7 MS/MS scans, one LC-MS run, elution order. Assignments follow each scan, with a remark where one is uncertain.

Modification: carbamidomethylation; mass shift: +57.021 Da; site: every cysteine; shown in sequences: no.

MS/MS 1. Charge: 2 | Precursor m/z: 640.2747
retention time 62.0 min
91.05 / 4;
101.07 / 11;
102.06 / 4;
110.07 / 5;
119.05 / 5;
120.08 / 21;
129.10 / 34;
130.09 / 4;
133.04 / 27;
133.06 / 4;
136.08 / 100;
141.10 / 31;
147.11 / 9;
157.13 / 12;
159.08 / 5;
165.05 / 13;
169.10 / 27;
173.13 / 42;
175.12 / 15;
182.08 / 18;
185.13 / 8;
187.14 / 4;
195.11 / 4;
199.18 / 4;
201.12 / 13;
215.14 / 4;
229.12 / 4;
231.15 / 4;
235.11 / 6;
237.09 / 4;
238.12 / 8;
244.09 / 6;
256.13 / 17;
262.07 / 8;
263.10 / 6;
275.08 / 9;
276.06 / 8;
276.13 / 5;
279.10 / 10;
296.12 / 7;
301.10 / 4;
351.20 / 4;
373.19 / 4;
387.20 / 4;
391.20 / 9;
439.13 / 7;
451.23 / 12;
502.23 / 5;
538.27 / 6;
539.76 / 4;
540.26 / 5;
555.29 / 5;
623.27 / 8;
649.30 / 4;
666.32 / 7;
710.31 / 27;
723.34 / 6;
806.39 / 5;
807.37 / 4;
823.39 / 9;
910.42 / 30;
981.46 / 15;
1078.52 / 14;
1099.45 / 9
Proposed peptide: KFDFQGTCNY
Match confidence: strong, 95%
Competing matches: none close
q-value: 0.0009
Specificity: one end was not made by the enzyme
Identified fragments: y1 182.08 | y2 296.12 | b3 391.20 | b4 538.27 | b5 666.32 | b6 723.34 | y2-NH3 279.10 | y3-NH3 439.13 | b3-H2O 373.19 | b5-NH3 649.30 | b7-H2O 806.39 | b7-NH3 807.37 | immonium Q 101.07 | immonium F 120.08 | immonium C(cam) 133.04 | immonium Y 136.08

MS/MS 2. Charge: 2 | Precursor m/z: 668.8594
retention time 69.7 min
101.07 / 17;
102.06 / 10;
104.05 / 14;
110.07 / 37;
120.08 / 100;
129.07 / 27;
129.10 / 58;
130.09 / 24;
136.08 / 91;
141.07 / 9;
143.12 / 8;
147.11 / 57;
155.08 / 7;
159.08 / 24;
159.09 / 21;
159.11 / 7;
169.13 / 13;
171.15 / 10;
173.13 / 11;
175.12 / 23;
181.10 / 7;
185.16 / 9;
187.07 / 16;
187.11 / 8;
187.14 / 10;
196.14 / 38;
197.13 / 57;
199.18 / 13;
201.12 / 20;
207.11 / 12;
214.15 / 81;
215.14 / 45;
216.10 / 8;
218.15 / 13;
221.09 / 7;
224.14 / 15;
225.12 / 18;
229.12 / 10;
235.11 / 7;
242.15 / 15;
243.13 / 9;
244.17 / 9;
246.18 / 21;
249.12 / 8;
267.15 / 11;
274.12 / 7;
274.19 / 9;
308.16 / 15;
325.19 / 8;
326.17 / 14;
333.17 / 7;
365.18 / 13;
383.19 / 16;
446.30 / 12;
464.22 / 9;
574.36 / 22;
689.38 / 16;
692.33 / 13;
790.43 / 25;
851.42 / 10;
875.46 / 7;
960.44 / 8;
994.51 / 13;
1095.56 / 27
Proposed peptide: QITGFTN(+0.98)GASIVK
Match confidence: very strong, 99%
Competing matches: none close
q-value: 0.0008
Identified fragments: y1 147.11 | y2 246.18 | y4 446.30 | y6 574.36 | y7 689.38 | y8 790.43 | y10 994.51 | y11 1095.56 | b2 242.15 | y1-H2O 129.10 | y1-NH3 130.09 | b2-H2O 224.14 | b2-NH3 225.12 | b3-H2O 325.19 | b3-NH3 326.17 | b4-NH3 383.19 | b10-H2O 960.44 | a1 101.07 | a2 214.15 | internal GAS 216.10 | immonium F 120.08

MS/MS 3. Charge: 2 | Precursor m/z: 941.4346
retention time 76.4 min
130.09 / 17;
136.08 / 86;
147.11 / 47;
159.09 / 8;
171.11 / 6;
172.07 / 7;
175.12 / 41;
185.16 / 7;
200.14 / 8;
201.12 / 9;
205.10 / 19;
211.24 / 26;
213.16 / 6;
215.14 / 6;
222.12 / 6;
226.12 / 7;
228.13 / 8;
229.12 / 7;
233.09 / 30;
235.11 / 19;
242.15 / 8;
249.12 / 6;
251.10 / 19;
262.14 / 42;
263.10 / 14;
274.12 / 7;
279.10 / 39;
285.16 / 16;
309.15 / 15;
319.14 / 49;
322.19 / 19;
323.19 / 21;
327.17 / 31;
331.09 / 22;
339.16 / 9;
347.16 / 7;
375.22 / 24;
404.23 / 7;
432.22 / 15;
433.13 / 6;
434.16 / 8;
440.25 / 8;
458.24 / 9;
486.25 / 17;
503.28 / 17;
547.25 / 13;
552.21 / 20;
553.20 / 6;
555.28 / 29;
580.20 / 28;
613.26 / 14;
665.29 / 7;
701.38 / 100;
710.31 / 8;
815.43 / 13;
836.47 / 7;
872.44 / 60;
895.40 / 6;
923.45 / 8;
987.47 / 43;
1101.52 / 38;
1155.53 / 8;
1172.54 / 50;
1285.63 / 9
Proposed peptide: YDFGNLANN(+0.98)GNPTQIDK
Match confidence: very strong, 99%
Competing matches: none close
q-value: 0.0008
Identified fragments: y1 147.11 | y2 262.14 | y3 375.22 | y4 503.28 | y6 701.38 | y7 815.43 | y8 872.44 | y9 987.47 | y10 1101.52 | y11 1172.54 | y12 1285.63 | b2 279.10 | b6 710.31 | b8 895.40 | y1-NH3 130.09 | y4-NH3 486.25 | y11-NH3 1155.53 | b5-NH3 580.20 | a2 251.10 | internal GN 172.07 | internal NL-CO 200.14 | internal ID-CO 201.12 | internal FG 205.10 | internal NL 228.13 | internal ID 229.12 | internal DF-CO 235.11 | internal QI 242.15 | internal DF 263.10 | internal GNL 285.16 | internal PTQ-H2O 309.15 | internal FGN 319.14 | internal PTQ 327.17 | internal FGNL 432.22 | internal DFGN 434.16 | internal PTQI 440.25 | internal PTQID 555.28 | immonium Y 136.08

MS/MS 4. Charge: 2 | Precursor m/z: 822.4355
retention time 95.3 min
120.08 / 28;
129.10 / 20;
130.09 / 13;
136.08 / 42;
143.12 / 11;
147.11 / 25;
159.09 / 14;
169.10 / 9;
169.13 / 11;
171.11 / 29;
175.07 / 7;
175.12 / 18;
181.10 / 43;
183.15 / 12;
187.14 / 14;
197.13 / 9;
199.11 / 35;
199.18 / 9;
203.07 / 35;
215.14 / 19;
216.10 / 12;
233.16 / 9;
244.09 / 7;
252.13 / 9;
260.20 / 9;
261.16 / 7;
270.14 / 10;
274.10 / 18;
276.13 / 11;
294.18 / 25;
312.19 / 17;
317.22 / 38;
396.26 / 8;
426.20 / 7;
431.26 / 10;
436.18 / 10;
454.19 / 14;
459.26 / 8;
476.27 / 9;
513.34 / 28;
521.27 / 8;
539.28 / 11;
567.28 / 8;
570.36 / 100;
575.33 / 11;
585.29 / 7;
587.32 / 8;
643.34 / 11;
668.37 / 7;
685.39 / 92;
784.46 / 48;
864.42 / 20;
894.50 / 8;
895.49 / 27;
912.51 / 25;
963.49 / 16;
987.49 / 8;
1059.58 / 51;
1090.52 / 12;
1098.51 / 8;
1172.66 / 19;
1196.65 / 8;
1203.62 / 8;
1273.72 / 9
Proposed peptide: SDAPTLFQVN(+0.98)GPVGLK
Match confidence: very strong, 99%
Competing matches: none close
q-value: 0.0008
Identified fragments: y1 147.11 | y2 260.20 | y3 317.22 | y5 513.34 | y6 570.36 | y7 685.39 | y8 784.46 | y9 912.51 | y10 1059.58 | y11 1172.66 | y12 1273.72 | b2 203.07 | b3 274.10 | y1-H2O 129.10 | y1-NH3 130.09 | y7-NH3 668.37 | y9-NH3 895.49 | b5-H2O 454.19 | b6-H2O 567.28 | a2 175.07 | internal GL-CO 143.12 | internal AP 169.10 | internal PV-CO 169.13 | internal GL 171.11 | internal PT-H2O 181.10 | internal TL-CO 187.14 | internal PV 197.13 | internal PT 199.11 | internal TL 215.14 | internal APT-H2O 252.13 | internal APT 270.14 | internal FQ 276.13 | internal PTL-H2O 294.18 | internal PTL 312.19 | internal PTLF 459.26 | immonium F 120.08

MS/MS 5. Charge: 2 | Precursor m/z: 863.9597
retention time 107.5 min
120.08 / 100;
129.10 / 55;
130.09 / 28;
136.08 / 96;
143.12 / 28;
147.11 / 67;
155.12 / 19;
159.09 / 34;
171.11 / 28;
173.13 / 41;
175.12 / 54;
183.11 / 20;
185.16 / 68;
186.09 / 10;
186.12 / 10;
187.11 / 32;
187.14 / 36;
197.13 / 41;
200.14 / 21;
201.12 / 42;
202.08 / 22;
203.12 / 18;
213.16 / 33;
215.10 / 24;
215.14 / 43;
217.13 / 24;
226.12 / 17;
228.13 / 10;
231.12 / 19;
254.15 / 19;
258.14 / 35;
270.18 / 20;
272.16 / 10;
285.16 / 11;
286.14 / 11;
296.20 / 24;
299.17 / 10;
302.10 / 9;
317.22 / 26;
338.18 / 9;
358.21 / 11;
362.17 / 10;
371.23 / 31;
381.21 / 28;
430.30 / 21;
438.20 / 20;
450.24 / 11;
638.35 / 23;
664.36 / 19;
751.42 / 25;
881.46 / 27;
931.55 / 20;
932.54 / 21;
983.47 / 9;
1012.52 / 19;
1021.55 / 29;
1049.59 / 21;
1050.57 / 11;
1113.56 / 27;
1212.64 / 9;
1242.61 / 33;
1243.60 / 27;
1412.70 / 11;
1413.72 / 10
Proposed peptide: ITVGIETMNSSYLGIK isolated at M+1
Match confidence: very strong, 99%
Competing matches: none close
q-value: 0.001
Identified fragments: y1 147.11 | y3 317.22 | y4 430.30 | y8 881.46 | y9 1012.52 | y10 1113.56 | y11 1242.61 | y13 1412.70 | b2 215.14 | b4 371.23 | y1-H2O 129.10 | y1-NH3 130.09 | b2-H2O 197.13 | b3-H2O 296.20 | a2 187.14 | internal TVG 258.14 | internal VGI 270.18 | immonium Y 136.08

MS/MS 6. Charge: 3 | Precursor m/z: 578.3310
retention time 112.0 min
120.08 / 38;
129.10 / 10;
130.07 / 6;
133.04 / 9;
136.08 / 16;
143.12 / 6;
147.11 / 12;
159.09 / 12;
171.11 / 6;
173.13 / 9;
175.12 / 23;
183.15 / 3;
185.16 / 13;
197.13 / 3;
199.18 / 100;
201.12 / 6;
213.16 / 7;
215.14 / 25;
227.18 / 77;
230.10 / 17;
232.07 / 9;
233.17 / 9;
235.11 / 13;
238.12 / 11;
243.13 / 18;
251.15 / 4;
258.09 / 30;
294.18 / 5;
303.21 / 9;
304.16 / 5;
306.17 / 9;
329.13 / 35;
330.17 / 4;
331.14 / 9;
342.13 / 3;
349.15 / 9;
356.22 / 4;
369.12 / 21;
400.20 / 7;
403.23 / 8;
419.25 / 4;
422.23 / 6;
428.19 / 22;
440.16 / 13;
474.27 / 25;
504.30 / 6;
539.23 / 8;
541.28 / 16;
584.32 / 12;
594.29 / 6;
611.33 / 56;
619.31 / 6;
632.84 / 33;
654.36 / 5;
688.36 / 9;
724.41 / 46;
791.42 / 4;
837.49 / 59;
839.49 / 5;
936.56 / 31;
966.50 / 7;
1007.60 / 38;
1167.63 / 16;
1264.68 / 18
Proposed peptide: no confident match

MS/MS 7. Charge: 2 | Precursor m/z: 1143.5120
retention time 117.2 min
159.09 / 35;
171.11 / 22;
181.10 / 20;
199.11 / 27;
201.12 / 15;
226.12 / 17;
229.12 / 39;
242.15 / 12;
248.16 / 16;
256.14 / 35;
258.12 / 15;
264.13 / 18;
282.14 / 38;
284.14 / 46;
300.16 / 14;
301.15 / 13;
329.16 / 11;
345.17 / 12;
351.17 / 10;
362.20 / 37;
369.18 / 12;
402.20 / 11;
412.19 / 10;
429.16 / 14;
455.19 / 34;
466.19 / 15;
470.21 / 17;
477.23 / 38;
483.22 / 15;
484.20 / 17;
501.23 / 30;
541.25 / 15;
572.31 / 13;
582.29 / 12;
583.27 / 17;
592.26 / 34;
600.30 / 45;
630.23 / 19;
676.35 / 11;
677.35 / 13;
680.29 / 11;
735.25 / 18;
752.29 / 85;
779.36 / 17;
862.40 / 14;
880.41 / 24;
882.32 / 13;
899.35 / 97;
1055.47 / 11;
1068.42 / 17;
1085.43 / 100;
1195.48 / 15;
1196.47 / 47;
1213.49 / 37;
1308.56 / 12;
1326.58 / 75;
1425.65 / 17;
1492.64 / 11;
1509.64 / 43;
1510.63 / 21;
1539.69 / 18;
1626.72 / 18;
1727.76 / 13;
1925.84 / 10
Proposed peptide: LDMPTTSNVLQWFCDDNTK isolated at M+1
Match confidence: very strong, 99%
Competing matches: none close
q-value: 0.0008
Identified fragments: y2 248.16 | y3 362.20 | y4 477.23 | y5 592.26 | y6 752.29 | y7 899.35 | y8 1085.43 | y9 1213.49 | y10 1326.58 | y11 1425.65 | y12 1539.69 | y13 1626.72 | y14 1727.76 | b2 229.12 | y3-NH3 345.17 | y7-NH3 882.32 | y8-NH3 1068.42 | y9-H2O 1195.48 | y9-NH3 1196.47 | y10-H2O 1308.56 | a2 201.12 | internal PT-CO 171.11 | internal PT-H2O 181.10 | internal PT 199.11 | internal LQ 242.15 | internal PTT-H2O 282.14 | internal PTT 300.16 | internal SNV 301.15 | internal TSNV 402.20 | internal PTTSN 501.23 | internal PTTSNV 600.30 | immonium W 159.09

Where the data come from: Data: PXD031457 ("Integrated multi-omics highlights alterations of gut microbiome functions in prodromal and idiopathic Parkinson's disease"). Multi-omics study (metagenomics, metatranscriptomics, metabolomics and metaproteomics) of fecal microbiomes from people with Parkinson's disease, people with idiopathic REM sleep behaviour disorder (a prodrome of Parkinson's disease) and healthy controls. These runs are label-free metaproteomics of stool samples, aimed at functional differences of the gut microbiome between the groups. Sample conditions: organism: human gut metagenome; material: feces. The sample was digested using trypsin. MS/MS acquired on Q Exactive HF.